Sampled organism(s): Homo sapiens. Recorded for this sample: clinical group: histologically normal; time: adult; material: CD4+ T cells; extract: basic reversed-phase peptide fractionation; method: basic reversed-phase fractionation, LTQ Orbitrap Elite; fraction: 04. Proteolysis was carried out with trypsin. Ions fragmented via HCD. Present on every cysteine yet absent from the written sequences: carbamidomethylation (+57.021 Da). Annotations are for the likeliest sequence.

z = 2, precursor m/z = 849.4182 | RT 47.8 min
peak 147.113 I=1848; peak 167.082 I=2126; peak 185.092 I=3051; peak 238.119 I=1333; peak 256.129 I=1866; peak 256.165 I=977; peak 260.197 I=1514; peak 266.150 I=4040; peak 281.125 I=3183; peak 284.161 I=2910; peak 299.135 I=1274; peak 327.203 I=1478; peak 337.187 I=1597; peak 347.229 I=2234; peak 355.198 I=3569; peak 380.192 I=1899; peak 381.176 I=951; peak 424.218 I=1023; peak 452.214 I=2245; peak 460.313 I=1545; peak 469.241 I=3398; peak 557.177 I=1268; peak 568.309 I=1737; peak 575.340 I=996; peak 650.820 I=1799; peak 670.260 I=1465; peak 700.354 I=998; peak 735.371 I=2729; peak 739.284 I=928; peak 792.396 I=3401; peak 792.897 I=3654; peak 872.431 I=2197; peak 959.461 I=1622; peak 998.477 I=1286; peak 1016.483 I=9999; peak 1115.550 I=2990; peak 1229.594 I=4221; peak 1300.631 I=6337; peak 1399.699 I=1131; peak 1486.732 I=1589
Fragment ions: y1 (147.113), internal PS-H2O (167.082), internal PS (185.092), y2 (260.197), internal PSV-H2O (266.150), b3-H2O (281.125), internal PSV (284.161), b3 (299.135), y3 (347.229), internal PSVA (355.198), b4-H2O (380.192), y4 (460.313), b5 (469.241), internal PSVANV (568.309), y5 (575.340), y12 2+ (650.820), y13 2+ (700.354), y6 (735.371), y15 2+ (792.396), y15 2+ isotope (792.897), y7 (872.431), y8 (959.461), y9-H2O (998.477), y9 (1016.483), y10 (1115.550), y11 (1229.594), y12 (1300.631), y13 (1399.699), y14 (1486.732)
Top candidate: [Carbamyl]-APSVANVGSHCDLSLK - confident, 99%
Modified residues: carbamylation on the N-terminus
Molecular formula: C70H116N22O25S
Mass error: +0.9 ppm
Share of listed intensity explained: 84%
Bonds covered: 15 of 15
Source protein: Filamin-A (FLNA, P21333)
Protein positions: 2150-2165
Species: Homo sapiens
Residues the ladder does not order: none